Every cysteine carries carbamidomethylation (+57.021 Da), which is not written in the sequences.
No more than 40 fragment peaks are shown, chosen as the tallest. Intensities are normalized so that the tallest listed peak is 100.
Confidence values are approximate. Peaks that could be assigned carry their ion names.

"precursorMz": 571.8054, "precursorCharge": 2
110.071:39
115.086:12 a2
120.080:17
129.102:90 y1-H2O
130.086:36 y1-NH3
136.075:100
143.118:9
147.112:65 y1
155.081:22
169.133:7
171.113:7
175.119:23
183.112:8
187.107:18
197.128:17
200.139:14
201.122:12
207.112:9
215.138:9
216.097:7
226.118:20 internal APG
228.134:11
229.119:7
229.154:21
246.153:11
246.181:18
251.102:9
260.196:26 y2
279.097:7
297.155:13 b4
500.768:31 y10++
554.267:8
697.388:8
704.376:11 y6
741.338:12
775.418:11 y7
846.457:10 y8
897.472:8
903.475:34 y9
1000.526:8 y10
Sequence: AAPGAATEVDLK
P(correct): 0.99
Other possibilities: none
Modifications: none; Calculated monoisotopic mass: 1141.5979 Da; Matched intensity: 46%; Bond coverage: 7 of 11; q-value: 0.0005; Measured neutral mass: 1141.596 Da; Termini: one end was not made by the enzyme

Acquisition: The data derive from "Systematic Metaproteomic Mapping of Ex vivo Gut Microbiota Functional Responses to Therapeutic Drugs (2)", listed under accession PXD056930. Sample details: organism: human gut metagenome; material: feces (ex vivo cultured gut microbiota). Protein digestion was performed with trypsin. The instrument was Orbitrap Exploris 480, and the fragmentation method was HCD.